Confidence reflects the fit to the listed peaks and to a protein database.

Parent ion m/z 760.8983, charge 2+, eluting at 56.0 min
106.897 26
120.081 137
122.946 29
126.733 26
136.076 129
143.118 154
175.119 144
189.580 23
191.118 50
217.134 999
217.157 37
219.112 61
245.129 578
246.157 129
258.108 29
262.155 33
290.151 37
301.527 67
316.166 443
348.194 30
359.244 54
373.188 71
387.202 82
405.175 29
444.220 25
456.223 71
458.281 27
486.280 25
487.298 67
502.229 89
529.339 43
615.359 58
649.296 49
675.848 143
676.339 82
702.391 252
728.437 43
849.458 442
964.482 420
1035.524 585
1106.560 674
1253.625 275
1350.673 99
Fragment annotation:
mz,ion
175.119,y1
246.157,y2
359.244,y3
487.298,y4
615.359,y5
702.391,y6
849.458,y7
964.482,y8
1035.524,y9
1106.560,y10
1253.625,y11
1350.673,y12
675.848,y12^2
486.280,b5
143.118,a2
191.118,int FA-CO
217.134,int PF-CO
219.112,int FA
245.129,int PF
258.108,int AAD
290.151,int FAA
316.166,int PFA
387.202,int PFAA
405.175,int FAAD
502.229,int PFAAD
649.296,int PFAADF
120.081,imm. F
Rank 1: GIPFAADFSQQIAR (very high)
Mods: none | Theoretical neutral mass: 1519.7783 Da | Precursor error: +2.4 ppm | Bond coverage: 12 of 13 | Species: Streptomyces peucetius | Observed mass: 1519.782 Da

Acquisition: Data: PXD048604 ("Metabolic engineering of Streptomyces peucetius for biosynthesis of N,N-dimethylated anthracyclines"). The biological material was derived from Streptomyces peucetius subsp. caesius. The digest was prepared with trypsin. Instrument: Q Exactive HF, HCD.